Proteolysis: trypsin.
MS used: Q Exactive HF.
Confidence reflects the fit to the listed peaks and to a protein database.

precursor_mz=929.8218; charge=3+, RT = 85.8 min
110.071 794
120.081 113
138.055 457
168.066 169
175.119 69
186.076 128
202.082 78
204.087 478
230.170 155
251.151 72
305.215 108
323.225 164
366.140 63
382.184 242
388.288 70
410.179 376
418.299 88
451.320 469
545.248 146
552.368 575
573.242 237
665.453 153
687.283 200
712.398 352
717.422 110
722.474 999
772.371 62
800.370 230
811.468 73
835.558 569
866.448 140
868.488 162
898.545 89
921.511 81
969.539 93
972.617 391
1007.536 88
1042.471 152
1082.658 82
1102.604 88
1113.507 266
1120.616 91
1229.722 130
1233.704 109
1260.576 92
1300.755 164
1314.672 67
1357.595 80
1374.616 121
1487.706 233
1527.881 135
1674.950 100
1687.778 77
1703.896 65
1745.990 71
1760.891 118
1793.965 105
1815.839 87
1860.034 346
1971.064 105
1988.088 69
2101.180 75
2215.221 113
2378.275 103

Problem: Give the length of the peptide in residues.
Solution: 22 residues long.

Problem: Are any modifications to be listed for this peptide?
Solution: Reportable modification: yes; a TMTpro tag on K22.

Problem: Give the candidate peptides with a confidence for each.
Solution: SNAHYNLQNAFNLAEQHLGLTK[TMTpro] - almost certain

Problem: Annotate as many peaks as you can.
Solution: 451.320 -> y1 | 552.368 -> y2 | 665.453 -> y3 | 722.474 -> y4 | 835.558 -> y5 | 972.617 -> y6 | 1229.722 -> y8 | 1300.755 -> y9 | 1527.881 -> y11 | 1674.950 -> y12 | 1745.990 -> y13 | 1860.034 -> y14 | 1988.088 -> y15 | 2101.180 -> y16 | 2215.221 -> y17 | 2378.275 -> y18 | 202.082 -> b2 | 410.179 -> b4 | 573.242 -> b5 | 687.283 -> b6 | 800.370 -> b7 | 1042.471 -> b9 | 1113.507 -> b10 | 1260.576 -> b11 | 1374.616 -> b12 | 1487.706 -> b13 | 1687.778 -> b15 | 1815.839 -> b16 | 1082.658 -> y7-18 | 921.511 -> y14-18^2 | 1971.064 -> y15-17 | 1357.595 -> b12-17 | 382.184 -> a4 | 545.248 -> a5 | 772.371 -> a7 | 251.151 -> HL internal | 110.071 -> imm H | 120.081 -> imm F | 305.215 -> cleaved tag